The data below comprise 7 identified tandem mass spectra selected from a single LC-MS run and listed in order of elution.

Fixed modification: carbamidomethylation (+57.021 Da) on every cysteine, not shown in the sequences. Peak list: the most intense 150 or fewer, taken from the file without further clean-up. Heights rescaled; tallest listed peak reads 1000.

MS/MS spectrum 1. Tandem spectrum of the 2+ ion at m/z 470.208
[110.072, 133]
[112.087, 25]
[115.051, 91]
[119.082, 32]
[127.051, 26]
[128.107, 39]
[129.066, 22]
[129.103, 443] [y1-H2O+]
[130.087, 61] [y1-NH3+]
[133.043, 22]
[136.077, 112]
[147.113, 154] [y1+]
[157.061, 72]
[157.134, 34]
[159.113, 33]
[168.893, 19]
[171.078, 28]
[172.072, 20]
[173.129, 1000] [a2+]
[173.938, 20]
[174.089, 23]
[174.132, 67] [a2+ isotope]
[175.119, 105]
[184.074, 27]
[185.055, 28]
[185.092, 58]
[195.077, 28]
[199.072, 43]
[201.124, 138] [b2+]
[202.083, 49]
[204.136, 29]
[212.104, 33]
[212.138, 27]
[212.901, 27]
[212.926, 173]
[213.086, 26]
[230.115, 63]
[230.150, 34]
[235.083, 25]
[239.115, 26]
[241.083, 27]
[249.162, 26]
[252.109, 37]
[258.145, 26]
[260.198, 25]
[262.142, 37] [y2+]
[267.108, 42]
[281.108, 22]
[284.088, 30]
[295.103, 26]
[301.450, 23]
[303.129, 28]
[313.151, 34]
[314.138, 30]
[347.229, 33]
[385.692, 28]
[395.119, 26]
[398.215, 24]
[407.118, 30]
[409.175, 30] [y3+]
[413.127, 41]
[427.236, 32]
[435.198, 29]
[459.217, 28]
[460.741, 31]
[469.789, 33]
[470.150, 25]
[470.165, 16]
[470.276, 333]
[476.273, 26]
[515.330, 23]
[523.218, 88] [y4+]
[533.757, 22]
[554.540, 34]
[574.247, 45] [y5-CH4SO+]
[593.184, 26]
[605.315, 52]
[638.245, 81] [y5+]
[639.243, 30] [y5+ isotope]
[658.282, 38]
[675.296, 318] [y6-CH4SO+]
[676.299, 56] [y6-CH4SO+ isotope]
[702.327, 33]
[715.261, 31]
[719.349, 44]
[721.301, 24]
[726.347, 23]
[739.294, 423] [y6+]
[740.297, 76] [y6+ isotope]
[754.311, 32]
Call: SITDNM(ox)DK
Estimated confidence: 99%
Other possibilities: none
Elemental formula: C36H62N10O17S
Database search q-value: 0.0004
Protein match: Ig mu chain C region membrane-bound form isoform X1 (ighd, A0AC58J2Q5)
Protein positions: 566-573
Precursor neutral mass: 938.401 Da

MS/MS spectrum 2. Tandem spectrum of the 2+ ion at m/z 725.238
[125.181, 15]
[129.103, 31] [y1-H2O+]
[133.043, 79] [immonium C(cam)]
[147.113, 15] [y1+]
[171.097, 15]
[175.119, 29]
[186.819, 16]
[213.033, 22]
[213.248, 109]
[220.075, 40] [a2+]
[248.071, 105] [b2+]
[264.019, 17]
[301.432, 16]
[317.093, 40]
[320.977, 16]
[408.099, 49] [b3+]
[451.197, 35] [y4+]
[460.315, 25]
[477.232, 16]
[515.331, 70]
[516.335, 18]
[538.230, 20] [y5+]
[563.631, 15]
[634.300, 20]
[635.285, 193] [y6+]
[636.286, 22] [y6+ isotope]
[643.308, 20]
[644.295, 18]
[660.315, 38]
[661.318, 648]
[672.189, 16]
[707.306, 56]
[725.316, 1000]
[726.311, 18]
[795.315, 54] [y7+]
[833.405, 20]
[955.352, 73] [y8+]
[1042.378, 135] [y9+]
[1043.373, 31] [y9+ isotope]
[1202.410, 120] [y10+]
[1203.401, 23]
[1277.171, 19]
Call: SCCSCCPSGCSK
Estimated confidence: 99%
Other possibilities: none
Elemental formula: C50H84N18O22S5
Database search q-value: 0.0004
Precursor neutral mass: 1448.461 Da

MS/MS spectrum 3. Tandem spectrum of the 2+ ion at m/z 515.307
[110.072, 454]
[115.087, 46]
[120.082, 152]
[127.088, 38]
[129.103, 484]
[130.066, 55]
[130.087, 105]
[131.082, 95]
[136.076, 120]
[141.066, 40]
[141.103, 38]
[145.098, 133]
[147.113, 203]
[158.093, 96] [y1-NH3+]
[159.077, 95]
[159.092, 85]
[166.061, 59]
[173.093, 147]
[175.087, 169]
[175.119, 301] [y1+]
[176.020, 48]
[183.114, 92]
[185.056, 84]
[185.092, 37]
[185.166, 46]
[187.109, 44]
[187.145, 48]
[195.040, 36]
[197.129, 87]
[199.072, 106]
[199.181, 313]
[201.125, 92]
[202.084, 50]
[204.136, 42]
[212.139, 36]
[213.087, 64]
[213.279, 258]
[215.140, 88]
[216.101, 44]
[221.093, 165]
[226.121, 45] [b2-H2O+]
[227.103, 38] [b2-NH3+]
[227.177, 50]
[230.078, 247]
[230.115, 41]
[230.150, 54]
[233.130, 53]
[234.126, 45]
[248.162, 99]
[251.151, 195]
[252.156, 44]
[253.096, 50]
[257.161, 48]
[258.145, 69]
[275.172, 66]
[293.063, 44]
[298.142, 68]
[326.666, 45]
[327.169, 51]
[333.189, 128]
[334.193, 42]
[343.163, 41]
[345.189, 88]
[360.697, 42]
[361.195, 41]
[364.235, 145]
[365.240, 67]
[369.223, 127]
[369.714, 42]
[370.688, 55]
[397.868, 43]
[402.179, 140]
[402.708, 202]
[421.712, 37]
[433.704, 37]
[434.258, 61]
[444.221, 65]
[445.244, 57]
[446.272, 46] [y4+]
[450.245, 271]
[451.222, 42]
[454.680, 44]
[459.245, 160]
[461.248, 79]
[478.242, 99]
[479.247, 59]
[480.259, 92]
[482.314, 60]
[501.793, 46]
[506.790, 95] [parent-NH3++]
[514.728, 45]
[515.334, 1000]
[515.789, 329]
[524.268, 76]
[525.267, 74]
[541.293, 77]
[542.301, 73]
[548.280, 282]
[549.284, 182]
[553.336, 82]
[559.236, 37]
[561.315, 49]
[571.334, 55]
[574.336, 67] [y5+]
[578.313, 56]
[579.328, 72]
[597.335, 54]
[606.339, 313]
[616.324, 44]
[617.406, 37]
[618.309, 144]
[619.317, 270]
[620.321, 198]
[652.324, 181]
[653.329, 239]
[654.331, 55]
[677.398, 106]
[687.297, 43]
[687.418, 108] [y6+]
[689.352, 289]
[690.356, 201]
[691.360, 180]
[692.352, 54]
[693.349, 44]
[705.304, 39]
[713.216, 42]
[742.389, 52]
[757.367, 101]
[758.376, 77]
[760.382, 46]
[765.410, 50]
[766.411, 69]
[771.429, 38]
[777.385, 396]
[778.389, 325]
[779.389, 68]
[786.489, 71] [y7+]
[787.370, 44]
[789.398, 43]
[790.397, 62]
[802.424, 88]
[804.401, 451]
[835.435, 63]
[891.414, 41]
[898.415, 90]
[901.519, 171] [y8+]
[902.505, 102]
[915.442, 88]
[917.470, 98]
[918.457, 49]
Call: KDVLQSLAR
Estimated confidence: 90%
Other possibilities: none
Elemental formula: C44H80N14O14
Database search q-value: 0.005
Protein match: Uncharacterized protein isoform X1 (zgc:101699, A0AC58JIQ7)
Protein positions: 30-38
Precursor neutral mass: 1028.599 Da
Probable co-eluting peptide: LHLCQISAASQGTR, charge 3, m/z 514.60; its peaks: 251.151 b2+, 333.189 y3+, 364.235 b3+, 461.248 y4+, 524.268 b4+, 548.280 y5+, 619.317 y6+, 652.324 b5+, 690.356 y7+, 765.410 b6+, 777.385 y8+

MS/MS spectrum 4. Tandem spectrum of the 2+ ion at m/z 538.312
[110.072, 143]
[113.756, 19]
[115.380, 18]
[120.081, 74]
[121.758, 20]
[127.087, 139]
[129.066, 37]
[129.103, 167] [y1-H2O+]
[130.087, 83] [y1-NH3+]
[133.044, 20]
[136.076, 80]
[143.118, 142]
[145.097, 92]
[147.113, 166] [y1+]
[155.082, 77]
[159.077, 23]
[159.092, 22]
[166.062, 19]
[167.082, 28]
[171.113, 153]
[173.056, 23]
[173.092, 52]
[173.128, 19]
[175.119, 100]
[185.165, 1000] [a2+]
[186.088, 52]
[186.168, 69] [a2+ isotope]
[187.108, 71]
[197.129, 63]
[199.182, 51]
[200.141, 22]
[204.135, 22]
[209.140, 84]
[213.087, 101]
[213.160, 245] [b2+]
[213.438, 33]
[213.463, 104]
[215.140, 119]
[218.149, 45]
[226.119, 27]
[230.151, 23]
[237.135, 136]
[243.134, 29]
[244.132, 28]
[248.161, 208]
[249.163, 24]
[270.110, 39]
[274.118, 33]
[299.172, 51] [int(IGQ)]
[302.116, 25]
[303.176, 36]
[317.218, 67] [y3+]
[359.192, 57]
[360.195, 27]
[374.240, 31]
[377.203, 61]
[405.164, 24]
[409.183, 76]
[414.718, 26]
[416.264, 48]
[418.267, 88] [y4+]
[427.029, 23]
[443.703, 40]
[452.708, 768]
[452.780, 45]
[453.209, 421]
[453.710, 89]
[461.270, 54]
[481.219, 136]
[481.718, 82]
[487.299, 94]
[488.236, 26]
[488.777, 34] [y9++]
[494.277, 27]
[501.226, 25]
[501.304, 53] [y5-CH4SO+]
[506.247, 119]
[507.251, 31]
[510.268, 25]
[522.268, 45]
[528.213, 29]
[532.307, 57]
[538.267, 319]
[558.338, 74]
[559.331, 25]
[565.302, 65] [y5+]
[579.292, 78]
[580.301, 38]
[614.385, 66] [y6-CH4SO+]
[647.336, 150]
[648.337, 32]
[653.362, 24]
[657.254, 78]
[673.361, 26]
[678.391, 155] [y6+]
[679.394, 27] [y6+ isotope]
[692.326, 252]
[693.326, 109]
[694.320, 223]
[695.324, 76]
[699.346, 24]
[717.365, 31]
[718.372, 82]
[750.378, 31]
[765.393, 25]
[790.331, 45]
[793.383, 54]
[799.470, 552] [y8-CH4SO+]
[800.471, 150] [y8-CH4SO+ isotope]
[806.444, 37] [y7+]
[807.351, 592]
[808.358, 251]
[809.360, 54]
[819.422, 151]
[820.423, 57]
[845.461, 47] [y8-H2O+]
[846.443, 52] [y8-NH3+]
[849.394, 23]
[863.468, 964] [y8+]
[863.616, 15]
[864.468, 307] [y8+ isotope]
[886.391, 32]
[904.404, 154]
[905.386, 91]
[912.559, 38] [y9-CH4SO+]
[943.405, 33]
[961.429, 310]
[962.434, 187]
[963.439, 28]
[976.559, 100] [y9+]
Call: VIGQLM(ox)TGLK
Estimated confidence: 99%
Other possibilities: none
Elemental formula: C47H86N12O14S
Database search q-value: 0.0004
Protein match: Venom phosphodiesterase CdcPDE (LOC100536156, A0AC58HZM9)
Protein positions: 343-352
Precursor neutral mass: 1074.609 Da
Probable co-eluting peptide: HVGDLGNVTADASGVAK, charge 3, m/z 537.61; its peaks: 218.149 y2+, 237.135 b2+, 374.240 y4+, 409.183 b4+, 461.270 y5+, 522.268 b5+, 532.307 y6+, 579.292 b6+, 647.336 y7+, 718.372 y8+, 819.422 y9+

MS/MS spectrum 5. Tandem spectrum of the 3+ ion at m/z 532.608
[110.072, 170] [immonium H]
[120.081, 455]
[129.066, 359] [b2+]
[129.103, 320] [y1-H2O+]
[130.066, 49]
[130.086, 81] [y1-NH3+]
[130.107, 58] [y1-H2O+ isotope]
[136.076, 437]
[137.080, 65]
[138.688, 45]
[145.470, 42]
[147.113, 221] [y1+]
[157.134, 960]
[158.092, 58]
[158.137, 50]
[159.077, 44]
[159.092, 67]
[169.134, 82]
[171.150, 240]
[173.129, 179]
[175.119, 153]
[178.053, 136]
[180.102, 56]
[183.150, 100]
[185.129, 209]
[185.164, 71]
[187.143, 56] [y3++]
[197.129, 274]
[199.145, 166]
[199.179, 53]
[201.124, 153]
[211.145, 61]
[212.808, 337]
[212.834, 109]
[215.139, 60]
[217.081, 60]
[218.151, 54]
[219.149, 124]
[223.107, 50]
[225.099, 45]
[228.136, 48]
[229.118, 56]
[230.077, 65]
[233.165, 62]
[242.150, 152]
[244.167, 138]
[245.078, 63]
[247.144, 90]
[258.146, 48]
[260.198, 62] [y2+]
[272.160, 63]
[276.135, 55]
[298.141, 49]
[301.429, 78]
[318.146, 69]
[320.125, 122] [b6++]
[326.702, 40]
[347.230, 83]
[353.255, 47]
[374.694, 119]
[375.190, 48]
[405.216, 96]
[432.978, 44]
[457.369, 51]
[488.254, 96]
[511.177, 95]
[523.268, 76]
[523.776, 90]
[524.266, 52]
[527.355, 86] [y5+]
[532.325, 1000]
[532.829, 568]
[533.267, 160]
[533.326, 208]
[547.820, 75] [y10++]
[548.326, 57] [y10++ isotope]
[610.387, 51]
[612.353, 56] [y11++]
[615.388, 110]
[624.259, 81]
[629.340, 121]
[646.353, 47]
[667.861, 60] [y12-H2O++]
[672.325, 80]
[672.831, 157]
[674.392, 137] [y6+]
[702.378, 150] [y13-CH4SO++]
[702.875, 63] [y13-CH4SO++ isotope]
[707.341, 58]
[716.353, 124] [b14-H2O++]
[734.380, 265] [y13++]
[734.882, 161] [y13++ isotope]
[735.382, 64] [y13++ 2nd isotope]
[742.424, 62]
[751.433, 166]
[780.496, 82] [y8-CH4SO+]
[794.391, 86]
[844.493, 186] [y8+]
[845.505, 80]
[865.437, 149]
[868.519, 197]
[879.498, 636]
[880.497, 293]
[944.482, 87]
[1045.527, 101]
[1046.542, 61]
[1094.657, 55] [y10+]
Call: GADEEHLGIM(ox)GPIIK
Estimated confidence: 99%
Other possibilities: none
Elemental formula: C69H114N18O23S
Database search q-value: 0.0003
Protein match: ferroxidase (hephl1a, X1WD76)
Protein positions: 796-810
Precursor neutral mass: 1594.802 Da

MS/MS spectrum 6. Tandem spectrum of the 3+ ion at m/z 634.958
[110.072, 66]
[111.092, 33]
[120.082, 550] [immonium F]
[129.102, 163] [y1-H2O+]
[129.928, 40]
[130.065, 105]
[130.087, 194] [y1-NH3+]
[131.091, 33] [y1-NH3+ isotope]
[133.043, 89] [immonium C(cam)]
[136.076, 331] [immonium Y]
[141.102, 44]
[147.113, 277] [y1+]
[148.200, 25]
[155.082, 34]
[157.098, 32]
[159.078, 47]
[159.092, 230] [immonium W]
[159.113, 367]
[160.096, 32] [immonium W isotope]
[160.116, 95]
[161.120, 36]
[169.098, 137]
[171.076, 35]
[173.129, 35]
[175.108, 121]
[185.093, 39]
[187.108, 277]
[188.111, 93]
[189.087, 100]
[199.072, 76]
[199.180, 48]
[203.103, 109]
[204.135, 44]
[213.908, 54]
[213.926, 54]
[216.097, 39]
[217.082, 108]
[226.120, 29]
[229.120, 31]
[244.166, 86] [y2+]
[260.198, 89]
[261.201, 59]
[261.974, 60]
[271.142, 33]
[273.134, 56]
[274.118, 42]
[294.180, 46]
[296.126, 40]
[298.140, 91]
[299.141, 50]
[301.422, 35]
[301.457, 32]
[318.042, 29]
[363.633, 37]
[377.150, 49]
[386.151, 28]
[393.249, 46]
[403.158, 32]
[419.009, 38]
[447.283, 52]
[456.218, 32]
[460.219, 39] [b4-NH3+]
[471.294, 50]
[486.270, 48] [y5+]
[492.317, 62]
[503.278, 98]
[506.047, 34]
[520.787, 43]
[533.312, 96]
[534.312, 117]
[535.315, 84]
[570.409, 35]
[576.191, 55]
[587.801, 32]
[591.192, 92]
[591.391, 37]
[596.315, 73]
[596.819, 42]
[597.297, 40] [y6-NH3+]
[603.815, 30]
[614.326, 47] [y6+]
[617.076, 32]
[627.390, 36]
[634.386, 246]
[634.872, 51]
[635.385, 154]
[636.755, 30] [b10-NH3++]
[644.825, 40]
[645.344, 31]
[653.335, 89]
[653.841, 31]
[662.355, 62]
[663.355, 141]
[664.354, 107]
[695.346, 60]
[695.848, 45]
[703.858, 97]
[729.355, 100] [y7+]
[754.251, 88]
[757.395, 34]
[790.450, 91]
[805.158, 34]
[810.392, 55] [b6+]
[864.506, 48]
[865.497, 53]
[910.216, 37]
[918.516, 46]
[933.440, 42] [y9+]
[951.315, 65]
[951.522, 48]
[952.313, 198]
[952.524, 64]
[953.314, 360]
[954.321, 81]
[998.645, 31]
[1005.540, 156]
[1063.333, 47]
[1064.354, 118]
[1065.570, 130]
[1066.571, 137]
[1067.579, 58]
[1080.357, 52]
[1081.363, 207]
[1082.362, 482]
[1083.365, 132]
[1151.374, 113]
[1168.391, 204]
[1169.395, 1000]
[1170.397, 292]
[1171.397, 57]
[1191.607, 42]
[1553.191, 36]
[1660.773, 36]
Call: KAYNWFCGFDQGNAPK
Estimated confidence: 90%
Other possibilities: none
Elemental formula: C87H119N23O24S
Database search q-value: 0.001
Protein match: Sodium/glucose cotransporter 1 (slc5a1, Q6NWE6)
Protein positions: 598-613
Precursor neutral mass: 1901.852 Da

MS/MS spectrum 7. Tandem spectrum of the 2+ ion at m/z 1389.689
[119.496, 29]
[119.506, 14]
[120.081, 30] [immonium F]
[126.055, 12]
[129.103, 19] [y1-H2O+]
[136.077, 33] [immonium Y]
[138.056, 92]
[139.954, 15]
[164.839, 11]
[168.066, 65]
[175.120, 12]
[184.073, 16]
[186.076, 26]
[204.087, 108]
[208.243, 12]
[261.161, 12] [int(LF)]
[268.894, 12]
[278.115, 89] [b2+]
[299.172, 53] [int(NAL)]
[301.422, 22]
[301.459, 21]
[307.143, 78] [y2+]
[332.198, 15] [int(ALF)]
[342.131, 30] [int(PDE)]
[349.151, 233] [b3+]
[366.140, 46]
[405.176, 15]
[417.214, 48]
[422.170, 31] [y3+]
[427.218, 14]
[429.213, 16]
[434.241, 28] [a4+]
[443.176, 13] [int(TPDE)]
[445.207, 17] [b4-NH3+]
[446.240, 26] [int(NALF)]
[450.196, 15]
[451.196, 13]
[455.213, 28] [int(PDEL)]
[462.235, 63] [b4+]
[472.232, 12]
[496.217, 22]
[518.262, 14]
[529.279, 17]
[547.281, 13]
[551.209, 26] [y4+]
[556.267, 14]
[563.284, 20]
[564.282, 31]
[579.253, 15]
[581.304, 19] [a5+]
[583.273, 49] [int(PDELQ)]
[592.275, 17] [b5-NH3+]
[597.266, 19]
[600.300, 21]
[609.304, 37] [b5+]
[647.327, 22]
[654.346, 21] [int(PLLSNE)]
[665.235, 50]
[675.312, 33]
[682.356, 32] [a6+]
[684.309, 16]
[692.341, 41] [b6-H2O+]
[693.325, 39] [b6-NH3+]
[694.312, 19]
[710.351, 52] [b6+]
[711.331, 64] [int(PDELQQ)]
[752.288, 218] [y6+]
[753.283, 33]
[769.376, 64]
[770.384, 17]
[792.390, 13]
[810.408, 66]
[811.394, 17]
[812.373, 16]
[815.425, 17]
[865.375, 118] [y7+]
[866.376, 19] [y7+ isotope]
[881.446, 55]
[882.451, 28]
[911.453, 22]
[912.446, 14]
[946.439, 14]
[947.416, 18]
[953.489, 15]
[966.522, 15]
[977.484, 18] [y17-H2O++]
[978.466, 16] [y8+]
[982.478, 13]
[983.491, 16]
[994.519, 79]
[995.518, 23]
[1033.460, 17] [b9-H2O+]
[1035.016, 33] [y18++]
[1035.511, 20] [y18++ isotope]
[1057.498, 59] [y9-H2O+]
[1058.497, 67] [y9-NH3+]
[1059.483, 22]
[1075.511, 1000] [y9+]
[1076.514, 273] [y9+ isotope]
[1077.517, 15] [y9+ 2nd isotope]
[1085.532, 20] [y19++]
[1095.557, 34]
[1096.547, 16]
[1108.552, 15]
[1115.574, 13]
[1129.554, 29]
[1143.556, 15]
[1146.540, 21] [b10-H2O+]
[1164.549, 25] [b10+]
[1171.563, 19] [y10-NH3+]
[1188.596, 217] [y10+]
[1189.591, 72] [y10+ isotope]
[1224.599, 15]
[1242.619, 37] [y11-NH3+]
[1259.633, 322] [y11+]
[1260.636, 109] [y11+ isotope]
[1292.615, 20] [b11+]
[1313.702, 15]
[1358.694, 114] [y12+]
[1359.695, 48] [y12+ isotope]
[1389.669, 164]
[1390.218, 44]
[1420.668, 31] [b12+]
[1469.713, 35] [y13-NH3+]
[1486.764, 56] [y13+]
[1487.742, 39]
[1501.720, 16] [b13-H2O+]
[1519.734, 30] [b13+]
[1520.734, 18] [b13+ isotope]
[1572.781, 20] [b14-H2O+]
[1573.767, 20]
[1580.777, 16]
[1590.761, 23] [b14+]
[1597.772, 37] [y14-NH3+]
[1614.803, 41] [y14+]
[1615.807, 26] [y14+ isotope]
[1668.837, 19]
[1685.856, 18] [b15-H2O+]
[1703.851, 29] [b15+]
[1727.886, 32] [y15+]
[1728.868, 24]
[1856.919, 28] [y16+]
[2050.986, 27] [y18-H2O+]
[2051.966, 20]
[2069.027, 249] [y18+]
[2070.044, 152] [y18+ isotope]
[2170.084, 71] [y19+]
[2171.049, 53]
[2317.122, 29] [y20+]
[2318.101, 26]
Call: YNALFTPDELQQVALPLLSNEDCK
Estimated confidence: 99%
Other possibilities: none
Elemental formula: C123H192N30O41S
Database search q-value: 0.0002
Protein match: chymotrypsin (ctrb.3, Q561U4)
Protein positions: 166-189
Precursor neutral mass: 2777.363 Da

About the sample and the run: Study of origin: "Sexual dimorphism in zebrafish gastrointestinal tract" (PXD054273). The sample was taken from Danio rerio. Recorded for this sample: material: gastrointestinal tract. Proteolysis: trypsin. The spectra come from Q Exactive HF, and fragmentation was by HCD.